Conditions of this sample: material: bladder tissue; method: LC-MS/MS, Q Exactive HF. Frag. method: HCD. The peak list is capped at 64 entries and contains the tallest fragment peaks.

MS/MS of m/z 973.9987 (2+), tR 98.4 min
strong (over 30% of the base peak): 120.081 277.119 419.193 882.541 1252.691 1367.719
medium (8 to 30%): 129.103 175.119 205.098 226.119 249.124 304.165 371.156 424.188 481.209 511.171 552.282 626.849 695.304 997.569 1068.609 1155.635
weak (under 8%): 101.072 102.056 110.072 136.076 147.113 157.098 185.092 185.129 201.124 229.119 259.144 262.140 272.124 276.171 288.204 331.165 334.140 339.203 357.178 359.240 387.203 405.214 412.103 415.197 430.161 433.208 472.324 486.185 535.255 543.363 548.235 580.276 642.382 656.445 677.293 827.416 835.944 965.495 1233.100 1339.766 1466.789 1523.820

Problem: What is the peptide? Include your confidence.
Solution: FEFGVDPSADPELALALR
Probability: 0.99

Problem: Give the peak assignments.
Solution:
* 102.056 = Imm-E
* 120.081 = Imm-F
* 129.103 = internal GV-CO
* 157.098 = internal GV
* 175.119 = y1
* 185.092 = internal PS
* 185.129 = internal LA
* 205.098 = internal FG
* 249.124 = a2
* 272.124 = internal GVD
* 277.119 = b2
* 288.204 = y2
* 304.165 = internal FGV
* 334.140 = internal EFG
* 359.240 = y3
* 371.156 = internal DPSA
* 419.193 = internal FGVD
* 424.188 = b3
* 433.208 = internal EFGV
* 472.324 = y4
* 481.209 = b4
* 543.363 = y5
* 552.282 = a5
* 580.276 = b5
* 626.849 = y12 2+
* 656.445 = y6
* 677.293 = b6-H2O
* 695.304 = b6
* 835.944 = y16 2+
* 882.541 = y8
* 997.569 = y9
* 1068.609 = y10
* 1155.635 = y11
* 1252.691 = y12
* 1367.719 = y13
* 1466.789 = y14
* 1523.820 = y15

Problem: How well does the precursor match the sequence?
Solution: theoretical_mz=973.9965; error=+2.2 ppm.

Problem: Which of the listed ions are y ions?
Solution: y1, y2, y3, y4, y5, y6, y8, y9, y10, y11, y12, y13, y14, y15 and y16.